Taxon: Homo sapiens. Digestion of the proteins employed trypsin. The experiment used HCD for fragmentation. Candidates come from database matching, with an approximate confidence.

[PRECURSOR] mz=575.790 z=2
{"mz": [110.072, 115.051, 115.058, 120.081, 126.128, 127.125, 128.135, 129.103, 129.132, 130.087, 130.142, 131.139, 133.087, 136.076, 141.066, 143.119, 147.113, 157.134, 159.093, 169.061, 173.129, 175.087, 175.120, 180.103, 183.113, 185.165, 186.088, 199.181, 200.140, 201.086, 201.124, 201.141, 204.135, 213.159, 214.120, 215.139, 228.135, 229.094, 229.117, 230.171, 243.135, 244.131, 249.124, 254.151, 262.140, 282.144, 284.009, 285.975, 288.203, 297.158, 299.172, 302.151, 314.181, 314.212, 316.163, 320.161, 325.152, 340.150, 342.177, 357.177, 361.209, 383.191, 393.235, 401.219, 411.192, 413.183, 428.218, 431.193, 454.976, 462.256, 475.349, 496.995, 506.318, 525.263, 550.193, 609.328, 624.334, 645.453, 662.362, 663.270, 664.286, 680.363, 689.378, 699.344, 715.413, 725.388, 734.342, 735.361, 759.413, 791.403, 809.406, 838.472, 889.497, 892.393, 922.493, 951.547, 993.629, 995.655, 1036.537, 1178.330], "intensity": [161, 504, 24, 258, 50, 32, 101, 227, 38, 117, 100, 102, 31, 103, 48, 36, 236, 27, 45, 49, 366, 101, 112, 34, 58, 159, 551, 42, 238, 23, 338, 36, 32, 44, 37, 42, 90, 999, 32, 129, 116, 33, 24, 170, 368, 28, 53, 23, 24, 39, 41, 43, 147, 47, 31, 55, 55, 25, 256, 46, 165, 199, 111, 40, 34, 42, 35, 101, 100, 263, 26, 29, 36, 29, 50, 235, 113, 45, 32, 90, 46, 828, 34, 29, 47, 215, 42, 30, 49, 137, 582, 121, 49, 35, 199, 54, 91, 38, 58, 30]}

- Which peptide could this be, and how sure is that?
  (carb)-ANLEAFTVDK (prob. 0.99)

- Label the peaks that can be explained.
  147.113 (y1) | 262.140 (y2) | 361.209 (y3) | 462.256 (y4) | 609.328 (y5) | 680.363 (y6) | 809.406 (y7) | 922.493 (y8) | 1036.537 (y9) | 115.051 (b1) | 229.094 (b2) | 342.177 (b3) | 129.103 (y1-H2O) | 130.087 (y1-NH3) | 244.131 (y2-H2O) | 791.403 (y7-H2O) | 325.152 (b3-NH3) | 314.181 (a3) | 173.129 (internal TV-CO) | 183.113 (internal TV-H2O) | 200.140 (internal NL-CO) | 201.086 (internal EA) | 201.124 (internal TV) | 215.139 (internal LE-CO) | 228.135 (internal NL) | 243.135 (internal LE) | 249.124 (internal FT) | 302.151 (internal AFT-H2O) | 320.161 (internal AFT) | 357.177 (internal NLE) | 428.218 (internal NLEA) | 120.081 (immonium F) | 201.141 (internal NL-CO iso1)